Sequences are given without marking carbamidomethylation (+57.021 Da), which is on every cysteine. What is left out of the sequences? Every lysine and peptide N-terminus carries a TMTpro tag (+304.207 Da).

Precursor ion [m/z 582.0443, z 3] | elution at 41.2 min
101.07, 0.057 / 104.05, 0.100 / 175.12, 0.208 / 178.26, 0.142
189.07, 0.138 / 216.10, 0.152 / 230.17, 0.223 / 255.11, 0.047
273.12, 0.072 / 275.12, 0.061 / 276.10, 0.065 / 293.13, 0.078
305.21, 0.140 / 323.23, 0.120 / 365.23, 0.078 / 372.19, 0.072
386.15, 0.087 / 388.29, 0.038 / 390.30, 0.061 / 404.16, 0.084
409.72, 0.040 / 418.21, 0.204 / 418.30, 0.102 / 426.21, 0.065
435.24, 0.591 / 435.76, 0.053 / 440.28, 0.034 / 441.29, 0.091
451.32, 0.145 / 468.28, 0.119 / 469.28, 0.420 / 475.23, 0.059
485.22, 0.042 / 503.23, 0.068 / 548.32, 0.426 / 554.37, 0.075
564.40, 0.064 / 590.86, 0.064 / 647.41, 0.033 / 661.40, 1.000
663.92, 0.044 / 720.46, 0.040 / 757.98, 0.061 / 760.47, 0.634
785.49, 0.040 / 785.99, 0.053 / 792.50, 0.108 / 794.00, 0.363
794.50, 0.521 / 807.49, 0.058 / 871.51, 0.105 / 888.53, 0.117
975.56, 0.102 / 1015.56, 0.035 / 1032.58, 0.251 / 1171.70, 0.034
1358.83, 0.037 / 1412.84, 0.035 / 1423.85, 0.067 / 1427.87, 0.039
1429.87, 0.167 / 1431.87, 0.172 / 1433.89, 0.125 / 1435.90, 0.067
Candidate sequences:
1) LSKNELK	90%
Modified residues: only the fixed ones
Molecular formula: C60[13C]21H141N13[15N]6O21
Cleavages seen: 4 of 6
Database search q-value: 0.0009
From protein: Lysine--tRNA ligase (Kars1, Q99MN1)
Fragment annotation: 305.21 is whole tag; 390.30 is a1; 418.30 is b1; 451.32 is y1; 564.40 is y2; 590.86 is b5^2+; 647.41 is b6^2+; 663.92 is y6^2+; 807.49 is y4

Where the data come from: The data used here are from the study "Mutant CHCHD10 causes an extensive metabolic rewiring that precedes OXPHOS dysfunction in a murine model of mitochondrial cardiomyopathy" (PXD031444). Organism: Mus musculus. Conditions of this sample: material: heart. enzyme=trypsin. Note that the data were acquired on Orbitrap Fusion Lumos with HCD fragmentation.